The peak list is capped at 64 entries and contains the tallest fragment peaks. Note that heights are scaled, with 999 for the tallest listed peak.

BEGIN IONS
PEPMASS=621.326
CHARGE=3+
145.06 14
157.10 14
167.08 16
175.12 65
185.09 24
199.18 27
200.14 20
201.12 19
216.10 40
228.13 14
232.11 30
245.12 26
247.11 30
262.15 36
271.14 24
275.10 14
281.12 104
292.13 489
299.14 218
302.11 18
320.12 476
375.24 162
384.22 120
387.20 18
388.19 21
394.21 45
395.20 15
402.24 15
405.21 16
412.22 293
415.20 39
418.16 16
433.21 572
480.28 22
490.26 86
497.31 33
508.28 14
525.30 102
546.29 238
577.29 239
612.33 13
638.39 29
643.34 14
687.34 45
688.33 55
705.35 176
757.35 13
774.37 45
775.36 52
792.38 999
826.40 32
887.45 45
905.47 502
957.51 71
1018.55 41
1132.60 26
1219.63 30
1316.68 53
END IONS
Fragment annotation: {"145.06": "a1", "157.10": "int PS-28", "167.08": "int PS-18", "175.12": "y1", "185.09": "int PS", "200.14": "int NI-28", "201.12": "int IS", "216.10": "int SQ", "228.13": "int NI", "245.12": "y2-17", "262.15": "y2", "281.12": "int PSN-18", "292.13": "a2", "299.14": "int PSN", "302.11": "b2-18", "320.12": "b2", "375.24": "y3", "405.21": "a3", "412.22": "int LPSN", "415.20": "b3-18", "418.16": "int SQSD", "433.21": "b3", "490.26": "y4", "525.30": "int PSNII", "546.29": "b4", "577.29": "y5", "612.33": "int PSNIIS", "643.34": "b5", "687.34": "y6-18", "688.33": "y6-17", "705.35": "y6", "774.37": "y7-18", "775.36": "y7-17", "792.38": "y7", "887.45": "y8-18", "905.47": "y8", "957.51": "b8", "1018.55": "y9", "1132.60": "y10", "1219.63": "y11", "1316.68": "y12"}
Candidate peptides: {"[Carbamidomethyl]-DFLLPSNIISQSDLSR": "more likely than not, 70%", "something else": "less likely, 30%"}

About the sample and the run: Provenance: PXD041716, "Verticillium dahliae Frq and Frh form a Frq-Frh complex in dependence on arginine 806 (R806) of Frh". Taxon: Verticillium dahliae JR2. Sample conditions: strain: JR2; material: mycelium; medium: simulated xylem medium; time: 2 days; extract: GFP pull-down eluate. The digesting enzyme was trypsin. MS used: Q Exactive HF. Multiply charged fragments may be listed at their singly charged m/z, since the data were charge-deconvoluted.